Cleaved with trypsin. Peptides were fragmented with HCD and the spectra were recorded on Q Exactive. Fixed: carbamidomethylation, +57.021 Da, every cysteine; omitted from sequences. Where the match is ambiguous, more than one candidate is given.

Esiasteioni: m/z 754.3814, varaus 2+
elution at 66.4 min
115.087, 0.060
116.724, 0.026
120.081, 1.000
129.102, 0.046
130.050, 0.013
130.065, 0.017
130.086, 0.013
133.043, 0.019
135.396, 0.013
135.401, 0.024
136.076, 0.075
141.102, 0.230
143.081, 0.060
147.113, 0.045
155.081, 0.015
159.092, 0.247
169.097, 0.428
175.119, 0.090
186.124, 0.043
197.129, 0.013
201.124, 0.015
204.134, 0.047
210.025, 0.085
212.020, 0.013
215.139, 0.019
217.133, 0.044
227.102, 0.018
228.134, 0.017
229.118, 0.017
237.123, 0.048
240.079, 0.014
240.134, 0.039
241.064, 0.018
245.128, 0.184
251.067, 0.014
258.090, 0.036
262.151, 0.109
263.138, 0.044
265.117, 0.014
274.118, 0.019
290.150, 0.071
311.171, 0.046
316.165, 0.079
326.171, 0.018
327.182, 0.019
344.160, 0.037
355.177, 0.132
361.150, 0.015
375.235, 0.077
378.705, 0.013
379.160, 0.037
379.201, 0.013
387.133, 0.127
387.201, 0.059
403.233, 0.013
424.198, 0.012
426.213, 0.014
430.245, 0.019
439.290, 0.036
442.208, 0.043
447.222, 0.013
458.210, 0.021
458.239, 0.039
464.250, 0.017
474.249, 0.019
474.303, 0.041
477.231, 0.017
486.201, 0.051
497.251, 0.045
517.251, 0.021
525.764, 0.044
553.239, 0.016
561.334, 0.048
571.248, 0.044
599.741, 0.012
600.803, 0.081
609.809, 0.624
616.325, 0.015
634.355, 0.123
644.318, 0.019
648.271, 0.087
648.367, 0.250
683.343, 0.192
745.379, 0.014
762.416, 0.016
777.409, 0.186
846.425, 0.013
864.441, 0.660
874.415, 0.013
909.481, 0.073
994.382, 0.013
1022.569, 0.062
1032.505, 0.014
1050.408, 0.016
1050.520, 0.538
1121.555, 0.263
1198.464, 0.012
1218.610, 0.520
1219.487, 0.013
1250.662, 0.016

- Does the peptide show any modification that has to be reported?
  No modification to report.

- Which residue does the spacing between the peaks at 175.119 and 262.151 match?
  The distance between the peaks is 87.032, which fits the residue mass of serine (S), 87.032.

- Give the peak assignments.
  - 175.119: y1 +R
- 262.151: y2 +S
- 375.235: y3 +L
- 474.303: y4 +V
- 561.334: y5 +S
- 648.367: y6 +S
- 777.409: y7 +E
- 864.441: y8 +S
- 1050.520: y9 +W
- 525.764: y9^2
- 1121.555: y10 +A
- 1218.610: y11 +P
- 609.809: y11^2
- 683.343: y12^2 +F
- 143.081: b2 +AA
- 290.150: b3 +F
- 387.201: b4 +P
- 458.239: b5 +A
- 644.318: b6 +W
- 846.425: y8-18
- 1032.505: y9-18
- 517.251: y9-17^2
- 600.803: y11-18^2
- 115.087: a2
- 430.245: a5
- 616.325: a6
- 745.379: p-18^2
- 141.102: int PA-28
- 169.097: int PA
- 201.124: int LS
- 217.133: int FP-28
- 245.128: int FP
- 274.118: int WS
- 316.165: int AFP
- 355.177: int PAW
- 442.208: int PAWS
- 571.248: int PAWSE
- 120.081: imm(F)
- 159.092: imm(W)

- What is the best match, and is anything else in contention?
  AAFPAWSESSVLSR, probability 0.99

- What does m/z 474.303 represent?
  The peak at m/z 474.303 is assigned to y4, which represents the last 4 residues (VLSR), charge 1+.

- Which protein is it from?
  methylmalonate-semialdehyde dehydrogenase (CoA acylating) (PLOB_00003751, A0ABN8Q993), residues 85 to 98.

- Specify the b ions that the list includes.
  b2, b3, b4, b5 and b6.

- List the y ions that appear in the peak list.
  y1, y2, y3, y4, y5, y6, y7, y8, y9, y10, y11 and y12.